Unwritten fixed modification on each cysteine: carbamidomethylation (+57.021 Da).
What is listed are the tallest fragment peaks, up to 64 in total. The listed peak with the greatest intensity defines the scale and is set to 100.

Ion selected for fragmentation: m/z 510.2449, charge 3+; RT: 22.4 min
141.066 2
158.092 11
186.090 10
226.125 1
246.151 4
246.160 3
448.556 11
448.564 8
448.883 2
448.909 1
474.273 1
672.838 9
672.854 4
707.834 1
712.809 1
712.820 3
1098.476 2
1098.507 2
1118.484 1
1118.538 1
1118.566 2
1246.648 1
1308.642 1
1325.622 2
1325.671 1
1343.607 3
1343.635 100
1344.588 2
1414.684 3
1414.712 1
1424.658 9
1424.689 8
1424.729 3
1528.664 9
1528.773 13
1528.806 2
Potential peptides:
#1 NAPQEEKEELDAR (fairly confident)
Mods: none; Precursor mass error: -2.4 ppm; Backbone bonds with an ion: 5 of 12; Source protein: Late embryogenesis abundant protein D-19 (P09443); Observed mass: 1527.713 Da; Order not shown by the fragments: P3-Q4, E5-E9, L10-D11, A12-R13
Labelled peaks: 246.16 y2 +AR, 474.27 y4 +LD, 1118.54 y9, 1343.64 y11 +PQ, 448.56 y11^3, 1414.68 y12 +A, 707.83 y12^2, 186.09 b2 +NA, 1325.62 y11-H2O, 158.09 a2

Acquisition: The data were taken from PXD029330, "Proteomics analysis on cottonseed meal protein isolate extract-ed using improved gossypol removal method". The sample under study is from Gossypium hirsutum. The study developed an alkaline extraction with an acidified ethanol gossypol-removal step to make a cottonseed meal protein isolate fit for human food. Label-free shotgun proteomics compared the isolate before and after gossypol removal, with three biological replicates each. Digestibility fractions from an in vitro pepsin and trypsin/chymotrypsin assay were also profiled. enzyme=trypsin. MS used: TripleTOF 6600.